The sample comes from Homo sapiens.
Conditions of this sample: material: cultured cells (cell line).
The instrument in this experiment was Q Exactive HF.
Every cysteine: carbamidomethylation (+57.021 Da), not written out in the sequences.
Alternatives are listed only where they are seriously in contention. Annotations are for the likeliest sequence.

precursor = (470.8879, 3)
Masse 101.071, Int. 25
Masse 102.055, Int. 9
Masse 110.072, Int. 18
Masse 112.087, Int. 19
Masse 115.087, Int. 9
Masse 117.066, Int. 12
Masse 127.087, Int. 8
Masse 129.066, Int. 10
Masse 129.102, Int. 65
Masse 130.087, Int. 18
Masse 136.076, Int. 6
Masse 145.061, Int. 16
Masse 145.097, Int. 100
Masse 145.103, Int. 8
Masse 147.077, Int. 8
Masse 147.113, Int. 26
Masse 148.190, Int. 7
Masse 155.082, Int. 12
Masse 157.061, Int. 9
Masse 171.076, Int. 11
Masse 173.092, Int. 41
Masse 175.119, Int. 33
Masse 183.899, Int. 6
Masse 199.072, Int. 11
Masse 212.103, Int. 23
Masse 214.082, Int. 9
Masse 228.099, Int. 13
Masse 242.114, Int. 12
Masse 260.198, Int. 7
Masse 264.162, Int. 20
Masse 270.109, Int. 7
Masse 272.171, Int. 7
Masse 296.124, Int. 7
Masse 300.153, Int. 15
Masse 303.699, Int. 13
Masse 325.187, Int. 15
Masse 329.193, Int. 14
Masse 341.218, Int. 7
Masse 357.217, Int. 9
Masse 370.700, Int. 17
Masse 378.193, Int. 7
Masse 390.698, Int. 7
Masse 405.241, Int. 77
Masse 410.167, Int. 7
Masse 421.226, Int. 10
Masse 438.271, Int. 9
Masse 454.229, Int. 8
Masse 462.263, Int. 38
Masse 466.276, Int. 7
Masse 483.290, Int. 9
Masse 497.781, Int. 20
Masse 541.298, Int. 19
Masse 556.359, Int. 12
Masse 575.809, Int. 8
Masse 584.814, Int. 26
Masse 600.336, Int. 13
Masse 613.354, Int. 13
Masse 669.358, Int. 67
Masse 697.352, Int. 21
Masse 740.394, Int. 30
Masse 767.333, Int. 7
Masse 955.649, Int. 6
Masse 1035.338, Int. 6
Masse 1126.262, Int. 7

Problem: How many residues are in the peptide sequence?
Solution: Number of residues: 13.

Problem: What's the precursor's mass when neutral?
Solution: 1409.642 Da, obtained as 3 × (m/z − 1.00728).

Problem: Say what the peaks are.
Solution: 405.241: y7-H3PO4^2+; 462.263: y8-H3PO4^2+; 175.119: y1; 584.814: y11-H3PO4^2+; 497.781: y9-H3PO4^2+; 112.087: imm R-NH3; 541.298: y10-H3PO4^2+; 145.061: b2; 613.354: y5-H3PO4; 117.066: a2; 214.082: b3-H2O; 454.229: y7^2+

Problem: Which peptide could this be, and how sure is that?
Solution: GSSSANPVNS[+79.9663]VRR
Est. probability: 99%

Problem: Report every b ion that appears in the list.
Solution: b2.

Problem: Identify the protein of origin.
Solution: Kinesin-like protein KIF2C (KIF2C, Q99661), residues 178 to 190.

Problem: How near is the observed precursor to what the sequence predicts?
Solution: We calculate m/z 470.8877, so the error is +0.4 ppm.